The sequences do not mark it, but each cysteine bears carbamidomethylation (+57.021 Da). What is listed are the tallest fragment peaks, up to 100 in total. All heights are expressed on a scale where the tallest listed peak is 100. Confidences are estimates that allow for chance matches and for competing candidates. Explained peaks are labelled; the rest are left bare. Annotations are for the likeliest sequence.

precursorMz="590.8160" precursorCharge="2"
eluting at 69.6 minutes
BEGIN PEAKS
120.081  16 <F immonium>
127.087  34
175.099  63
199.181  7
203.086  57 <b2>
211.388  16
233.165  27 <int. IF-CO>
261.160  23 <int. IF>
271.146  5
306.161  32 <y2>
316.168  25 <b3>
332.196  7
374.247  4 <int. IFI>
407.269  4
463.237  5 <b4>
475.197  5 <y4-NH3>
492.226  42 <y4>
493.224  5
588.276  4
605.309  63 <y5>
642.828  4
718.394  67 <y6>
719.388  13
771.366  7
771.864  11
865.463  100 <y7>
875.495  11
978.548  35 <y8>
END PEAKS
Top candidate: AMIFILGEMR (99%)
Elemental formula: C53H89N13O13S2
Calculated mass: 1179.6144 Da
Share of listed intensity explained: 73%
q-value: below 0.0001
Protein: DUF192 domain-containing protein (BruAb1_1267, Q57CM9)
Measured neutral mass: 1179.617 Da
Order not fixed by the main ion series: A1-M2, G7-E8, M9-R10

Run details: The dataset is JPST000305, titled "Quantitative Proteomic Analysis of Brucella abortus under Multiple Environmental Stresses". Sampled organism(s): Brucella abortus. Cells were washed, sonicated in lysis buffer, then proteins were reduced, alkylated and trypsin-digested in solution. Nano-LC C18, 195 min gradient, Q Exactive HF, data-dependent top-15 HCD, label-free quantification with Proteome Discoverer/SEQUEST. Sample details: strain: 104-M; material: cells. Enzyme: trypsin.